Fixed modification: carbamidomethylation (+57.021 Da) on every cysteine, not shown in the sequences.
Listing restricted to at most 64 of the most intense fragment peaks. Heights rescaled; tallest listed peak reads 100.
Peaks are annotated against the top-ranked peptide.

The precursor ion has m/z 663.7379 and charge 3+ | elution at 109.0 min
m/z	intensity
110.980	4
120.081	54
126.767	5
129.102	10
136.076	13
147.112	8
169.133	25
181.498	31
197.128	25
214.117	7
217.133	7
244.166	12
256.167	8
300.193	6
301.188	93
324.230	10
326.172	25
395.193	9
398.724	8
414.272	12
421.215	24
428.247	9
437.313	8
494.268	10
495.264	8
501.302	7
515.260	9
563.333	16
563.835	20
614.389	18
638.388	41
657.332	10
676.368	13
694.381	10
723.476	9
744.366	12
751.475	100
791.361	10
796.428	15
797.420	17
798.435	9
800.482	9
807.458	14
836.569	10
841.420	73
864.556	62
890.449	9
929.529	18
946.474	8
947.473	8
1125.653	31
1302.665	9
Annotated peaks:
y1: 147.112
y3: 301.188
y4: 414.272
y5: 501.302
y6: 614.389
y8: 800.482
y9: 929.529
y11: 1125.653
y11(2+): 563.333
b4: 428.247
b6: 638.388
b7: 751.475
b8: 864.556
y1-H2O: 129.102
a7: 723.476
internal PV-CO: 169.133
internal PV: 197.128
internal SVL: 300.193
internal LPL: 324.230
internal DLP: 326.172
internal LPLI: 437.313
y11(2+) M+1: 563.835
ID: KADLPLIIPVESVLSIPGK
Chance of being right: 0.99
Competing matches: none close
Modified residues: none
Formula: C93H161N21O26
Precursor mass error: -0.1 ppm
Explained intensity: 56%
Bonds covered: 11 of 18
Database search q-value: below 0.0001
Protein: Elongation factor Tu (TGME49_262380, A0A125YJ84)
Location: 361-379
Stretches of unproven order: K1-L4, P5-L6, P9-V10, S12-V13, P17-G18

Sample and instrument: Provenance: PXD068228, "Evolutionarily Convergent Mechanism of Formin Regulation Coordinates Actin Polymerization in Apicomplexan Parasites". Source organism: Toxoplasma gondii ME49. Conditions of this sample: strain: ME49; extract: in-gel tryptic digest. Protease for the digest: trypsin. Instrument | Orbitrap Eclipse.